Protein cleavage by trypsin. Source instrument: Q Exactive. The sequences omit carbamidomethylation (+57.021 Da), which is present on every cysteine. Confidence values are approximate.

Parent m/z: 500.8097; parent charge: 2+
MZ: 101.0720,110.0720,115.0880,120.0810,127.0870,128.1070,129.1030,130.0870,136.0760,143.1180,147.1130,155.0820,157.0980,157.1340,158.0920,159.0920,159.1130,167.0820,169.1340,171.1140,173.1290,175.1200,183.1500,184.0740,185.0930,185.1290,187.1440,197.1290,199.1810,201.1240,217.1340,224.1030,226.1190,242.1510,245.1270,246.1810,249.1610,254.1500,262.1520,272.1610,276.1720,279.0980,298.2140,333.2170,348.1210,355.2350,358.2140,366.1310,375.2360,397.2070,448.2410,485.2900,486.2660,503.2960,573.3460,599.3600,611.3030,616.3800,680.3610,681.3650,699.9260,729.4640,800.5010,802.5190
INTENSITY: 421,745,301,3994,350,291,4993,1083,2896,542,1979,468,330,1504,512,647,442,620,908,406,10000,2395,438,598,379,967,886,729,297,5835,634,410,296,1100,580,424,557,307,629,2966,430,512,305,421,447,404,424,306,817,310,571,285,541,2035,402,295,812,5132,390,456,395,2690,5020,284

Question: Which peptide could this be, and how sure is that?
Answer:
1) SLAILQLSR	confident, 99%

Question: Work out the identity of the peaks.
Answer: y1 = 175.1200 | y2 = 262.1520 | y3 = 375.2360 | y4 = 503.2960 | y5 = 616.3800 | y6 = 729.4640 | y7 = 800.5010 | b2 = 201.1240 | b3 = 272.1610 | y1-17 = 158.0920 | y2-17 = 245.1270 | y4-17 = 486.2660 | b3-18 = 254.1500 | a2 = 173.1290 | internal LA-28 = 157.1340 | internal LA = 185.1290 | internal LQ = 242.1510 | internal LAI = 298.2140 | internal ILQ = 355.2350 | Q immonium = 101.0720

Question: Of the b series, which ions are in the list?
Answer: b2 and b3.

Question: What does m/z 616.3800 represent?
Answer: The m/z 616.3800 peak is y5, meaning the last 5 residues (LQLSR), charge 1+.

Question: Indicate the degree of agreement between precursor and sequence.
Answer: A theoretical m/z of 500.8111 puts the error at -2.8 ppm.

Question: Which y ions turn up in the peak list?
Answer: y1, y2, y3, y4, y5, y6 and y7.